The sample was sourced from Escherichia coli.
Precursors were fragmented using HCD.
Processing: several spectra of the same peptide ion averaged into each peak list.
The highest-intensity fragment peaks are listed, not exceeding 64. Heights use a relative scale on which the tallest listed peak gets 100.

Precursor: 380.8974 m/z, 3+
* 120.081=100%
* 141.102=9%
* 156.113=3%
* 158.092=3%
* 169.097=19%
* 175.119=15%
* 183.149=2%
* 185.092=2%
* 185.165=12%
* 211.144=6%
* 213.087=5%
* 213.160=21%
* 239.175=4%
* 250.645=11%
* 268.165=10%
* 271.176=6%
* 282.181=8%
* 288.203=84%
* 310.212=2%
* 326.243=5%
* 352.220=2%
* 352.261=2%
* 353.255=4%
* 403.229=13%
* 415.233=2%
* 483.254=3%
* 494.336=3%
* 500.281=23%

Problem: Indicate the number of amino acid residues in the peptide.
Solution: 10 residues long.

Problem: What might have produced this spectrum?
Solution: VLLPAFPDIR
How sure: 99%

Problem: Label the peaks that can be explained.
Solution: 120.081 immonium F, 141.102 int PA-CO, 158.092 y1-NH3, 169.097 int PA, 175.119 y1, 183.149 int LP-CO, 185.092 int PD-CO, 185.165 a2, 211.144 int LP, 213.087 int PD, 213.160 b2, 250.645 y4²⁺, 271.176 y2-NH3, 282.181 int LPA, 288.203 y2, 326.243 b3, 403.229 y3, 483.254 y4-NH3, 494.336 b5, 500.281 y4